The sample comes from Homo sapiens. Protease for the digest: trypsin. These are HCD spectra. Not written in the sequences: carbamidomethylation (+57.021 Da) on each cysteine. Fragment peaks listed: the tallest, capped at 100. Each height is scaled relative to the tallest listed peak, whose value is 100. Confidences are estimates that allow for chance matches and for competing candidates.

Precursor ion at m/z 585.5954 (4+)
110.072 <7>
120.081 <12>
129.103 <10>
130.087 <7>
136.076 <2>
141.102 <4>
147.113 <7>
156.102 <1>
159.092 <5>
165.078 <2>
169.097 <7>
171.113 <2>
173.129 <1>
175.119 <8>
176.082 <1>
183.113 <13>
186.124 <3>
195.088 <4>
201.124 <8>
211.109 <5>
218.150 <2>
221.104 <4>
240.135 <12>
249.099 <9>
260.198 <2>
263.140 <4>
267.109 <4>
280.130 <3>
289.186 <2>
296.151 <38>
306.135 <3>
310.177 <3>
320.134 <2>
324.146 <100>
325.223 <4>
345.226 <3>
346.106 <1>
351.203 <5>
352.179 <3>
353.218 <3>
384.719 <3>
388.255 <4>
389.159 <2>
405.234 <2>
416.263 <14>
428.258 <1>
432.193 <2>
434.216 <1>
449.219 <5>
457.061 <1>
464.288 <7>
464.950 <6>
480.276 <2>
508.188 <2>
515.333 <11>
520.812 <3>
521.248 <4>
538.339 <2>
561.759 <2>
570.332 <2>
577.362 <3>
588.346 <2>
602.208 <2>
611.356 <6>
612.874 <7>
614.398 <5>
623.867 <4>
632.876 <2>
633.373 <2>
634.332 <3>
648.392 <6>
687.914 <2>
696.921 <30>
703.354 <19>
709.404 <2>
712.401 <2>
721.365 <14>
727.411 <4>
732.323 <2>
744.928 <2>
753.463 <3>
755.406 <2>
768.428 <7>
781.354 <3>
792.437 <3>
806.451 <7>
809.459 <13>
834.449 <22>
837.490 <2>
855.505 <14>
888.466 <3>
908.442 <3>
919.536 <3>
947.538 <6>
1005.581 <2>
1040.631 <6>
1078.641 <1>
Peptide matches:
1) RYNSLSILPAALGKPVRDVAAK 0.99
Mods: none
Error: +1.7 ppm
Species: Homo sapiens
Stretches of unproven order: R1-N3, G13-K14, P15-D18
What each peak is:
ion	m/z
y(1)	147.113
y(2)	218.150
y(3)	289.186
y(4)	388.255
y(8)	855.505
y(8) 2+	428.258
y(10)	1040.631
y(10) 2+	520.812
y(11) 2+	577.362
y(12) 2+	612.874
y(13) 2+	648.392
y(14) 2+	696.921
y(14) 3+	464.950
y(15) 2+	753.463
b(3)	434.216
b(4)	521.248
b(5)	634.332
b(6)	721.365
b(7)	834.449
b(8)	947.538
y(1)-H2O	129.103
y(1)-NH3	130.087
y(2)-NH3	201.124
y(8)-H2O	837.490
y(14)-H2O 2+	687.914
b(6)-H2O	703.354
b(6)-H2O 2+	352.179
a(7)	806.451
a(8)	919.536
int. PAA	240.135
int. KPV	325.223
int. LPAA	353.218
int. PAALGK	538.339
Imm-Y	136.076